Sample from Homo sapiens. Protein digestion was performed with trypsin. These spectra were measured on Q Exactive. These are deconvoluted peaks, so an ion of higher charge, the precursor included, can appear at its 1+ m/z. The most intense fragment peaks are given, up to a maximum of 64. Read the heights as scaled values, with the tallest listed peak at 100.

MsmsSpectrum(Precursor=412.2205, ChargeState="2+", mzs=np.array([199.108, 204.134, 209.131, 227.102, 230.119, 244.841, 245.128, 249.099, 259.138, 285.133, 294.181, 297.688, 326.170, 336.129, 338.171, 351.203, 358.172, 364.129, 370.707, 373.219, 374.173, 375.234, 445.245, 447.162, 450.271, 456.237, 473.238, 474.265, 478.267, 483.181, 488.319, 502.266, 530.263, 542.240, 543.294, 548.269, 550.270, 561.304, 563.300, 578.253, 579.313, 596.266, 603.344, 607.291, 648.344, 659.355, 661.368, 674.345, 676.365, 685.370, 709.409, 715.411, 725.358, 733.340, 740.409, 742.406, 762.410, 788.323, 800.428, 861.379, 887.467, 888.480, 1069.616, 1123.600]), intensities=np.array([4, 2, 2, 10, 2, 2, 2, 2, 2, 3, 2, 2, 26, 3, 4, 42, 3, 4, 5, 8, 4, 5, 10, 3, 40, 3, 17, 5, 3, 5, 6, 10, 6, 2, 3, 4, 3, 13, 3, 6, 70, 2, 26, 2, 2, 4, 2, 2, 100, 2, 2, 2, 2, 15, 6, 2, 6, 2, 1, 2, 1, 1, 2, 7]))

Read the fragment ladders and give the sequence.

The neutral mass of the precursor (m/z 412.2205, 2+) is 822.426 Da.

Here is the y series, read from the C-terminus and starting from water plus a proton (19.018):
y2 204.134: +185.116 = maybe G + K; order not shown
y3 351.203: +147.069 = F
y4 450.271: +99.068 = V
y5 579.313: +129.042 = E
y6 676.365: +97.052 = P
The last y ion falls 147.07 short of MH+, which corresponds to F

The b series goes from the N-terminus, and its starting value is a proton (1.007):
b2 245.128: +244.121 = maybe F + P, or L/I + M; order not shown
b3 374.173: +129.045 = E
b4 473.238: +99.065 = V
From the last b ion to the whole peptide (MH+ - H2O): 332.19 = residues not identified by this step

These singly charged ions give only part of the sequence: FPEVF(185.116 Da).

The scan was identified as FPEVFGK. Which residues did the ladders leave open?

- GK: calculated 185.116, observed 185.116
Peptide mass: 822.428 Da (calculated).

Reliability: almost certain, 98%
Identified fragments:
199.108  int PE-CO
204.134  y2
227.102  int PE
245.128  b2
326.170  int PEV
351.203  y3
374.173  b3
445.245  a4
450.271  y4
473.238  b4
530.263  int PEVFG
561.304  y5-H2O
579.313  y5
676.365  y6